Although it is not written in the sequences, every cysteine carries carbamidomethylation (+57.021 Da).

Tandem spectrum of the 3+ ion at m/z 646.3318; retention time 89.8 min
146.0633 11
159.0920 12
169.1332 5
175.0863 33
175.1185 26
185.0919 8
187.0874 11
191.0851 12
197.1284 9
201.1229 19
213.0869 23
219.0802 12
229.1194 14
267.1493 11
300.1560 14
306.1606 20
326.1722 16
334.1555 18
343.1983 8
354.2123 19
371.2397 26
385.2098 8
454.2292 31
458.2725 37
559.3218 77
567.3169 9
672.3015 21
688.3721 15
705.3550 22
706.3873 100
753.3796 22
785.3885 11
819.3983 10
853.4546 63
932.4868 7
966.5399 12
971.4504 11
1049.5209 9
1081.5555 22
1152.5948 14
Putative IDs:
1) MSPDLQIADLFFTSPVR	0.99
Modified residues: none | Elemental formula: C88H137N21O26S | Monoisotopic mass: 1935.9764 Da | Precursor error: -1.5 ppm | Source protein: Aminopeptidase (DPMN_193970, A0A9D3Y1E4) | Organism: Dreissena polymorpha | Measured neutral mass: 1935.974 Da
Fragment assignments:
  175.12 y1+ +R
  371.24 y3+ +PV
  458.27 y4+ +S
  559.32 y5+ +T
  706.39 y6+ +F
  853.45 y7+ +F
  966.54 y8+ +L
  1152.59 y10+ +AD
  219.08 b2+ +MS
  672.30 b6+
  785.39 b7+ +I
  971.45 b9+ +AD
  354.21 y3-NH3+
  688.37 y6-H2O+
  191.09 a2+
  169.13 PV-CO internal
  185.09 SP internal
  197.13 PV internal
  201.12 DL-CO internal
  213.09 PD internal
  229.12 DL internal
  300.16 IAD internal
  326.17 PDL internal
  385.21 TSPV internal
  454.23 PDLQ internal
  567.32 PDLQI internal

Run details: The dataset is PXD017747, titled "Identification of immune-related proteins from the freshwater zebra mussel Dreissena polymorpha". Source organism: Dreissena polymorpha. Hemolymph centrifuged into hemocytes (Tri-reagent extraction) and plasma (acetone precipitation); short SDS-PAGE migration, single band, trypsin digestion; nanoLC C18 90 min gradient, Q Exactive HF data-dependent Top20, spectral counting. The enzyme used for digestion was trypsin. MS used: Q Exactive HF.